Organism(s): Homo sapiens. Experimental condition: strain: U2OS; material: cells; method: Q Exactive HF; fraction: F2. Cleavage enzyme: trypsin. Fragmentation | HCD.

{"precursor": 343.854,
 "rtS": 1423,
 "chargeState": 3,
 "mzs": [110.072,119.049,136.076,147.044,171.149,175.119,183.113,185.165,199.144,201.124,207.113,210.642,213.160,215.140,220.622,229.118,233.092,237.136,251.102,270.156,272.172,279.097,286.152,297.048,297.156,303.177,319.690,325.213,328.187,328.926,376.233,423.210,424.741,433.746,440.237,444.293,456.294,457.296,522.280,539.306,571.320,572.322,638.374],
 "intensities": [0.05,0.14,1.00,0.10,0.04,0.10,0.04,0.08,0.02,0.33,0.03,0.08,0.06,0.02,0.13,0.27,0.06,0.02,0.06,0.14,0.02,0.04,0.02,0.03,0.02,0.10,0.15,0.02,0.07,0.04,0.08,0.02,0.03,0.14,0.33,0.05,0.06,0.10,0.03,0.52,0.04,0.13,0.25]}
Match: YDLVVHQR (99%)
Molecular formula: C46H72N14O13; Organism: Homo sapiens; Order not shown by the fragments: none
Ions assigned:
175.119,y1
303.177,y2
440.237,y3
220.622,y3^2
539.306,y4
270.156,y4^2
638.374,y5
319.690,y5^2
376.233,y6^2
433.746,y7^2
279.097,b2
286.152,y2-NH3
423.210,y3-NH3
522.280,y4-NH3
424.741,y7-H2O^2
251.102,a2
171.149,int. VV-CO
185.165,int. LV-CO
199.144,int. VV
201.124,int. DL-CO
213.160,int. LV
229.118,int. DL
237.136,int. VH
328.187,int. DLV
110.072,immonium H
136.076,immonium Y